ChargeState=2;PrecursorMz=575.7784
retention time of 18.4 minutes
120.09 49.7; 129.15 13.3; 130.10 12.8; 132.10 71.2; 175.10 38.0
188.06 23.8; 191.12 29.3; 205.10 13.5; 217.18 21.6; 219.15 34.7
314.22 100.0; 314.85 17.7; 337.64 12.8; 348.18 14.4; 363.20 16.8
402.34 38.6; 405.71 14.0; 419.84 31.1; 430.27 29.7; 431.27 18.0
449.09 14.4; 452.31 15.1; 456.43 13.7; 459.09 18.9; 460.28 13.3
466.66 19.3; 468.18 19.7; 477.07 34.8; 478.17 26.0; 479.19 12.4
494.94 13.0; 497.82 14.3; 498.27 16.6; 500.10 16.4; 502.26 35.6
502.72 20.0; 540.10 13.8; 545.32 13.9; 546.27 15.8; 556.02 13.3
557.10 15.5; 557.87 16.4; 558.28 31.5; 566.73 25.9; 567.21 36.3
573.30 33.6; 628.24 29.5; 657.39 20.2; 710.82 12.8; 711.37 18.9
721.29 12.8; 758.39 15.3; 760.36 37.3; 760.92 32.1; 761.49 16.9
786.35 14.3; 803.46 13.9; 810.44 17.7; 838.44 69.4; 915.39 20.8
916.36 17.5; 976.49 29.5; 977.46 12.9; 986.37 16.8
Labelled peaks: 175.10 (y1); 430.27 (y3); 545.32 (y4); 337.64 (y5^2+); 803.46 (y6); 402.34 (y6^2+); 502.26 (y8^2+); 219.15 (b2); 348.18 (b3); 477.07 (b4); 721.29 (b6); 976.49 (b8); 786.35 (y6-17); 915.39 (y7-17); 459.09 (b4-18); 191.12 (a2); 566.73 (parent-18^2+); 977.46 (b8 isotope)
Assignment: FAEEEDVRR [0.99]
Chemical formula: C48H75N15O18
Precursor error: +0.7 ppm
Species: Homo sapiens
Neutral mass: 1149.542 Da
Order taken from the database: V7-R8

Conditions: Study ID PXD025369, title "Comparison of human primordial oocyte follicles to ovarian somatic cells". Organism of origin: Homo sapiens. The sample: clinical group: ovarian surgery patients. The proteins underwent trypsin digestion. Acquisition: HCD on Orbitrap Eclipse. Fragments were measured at unit resolution, so match them within 0.5 m/z.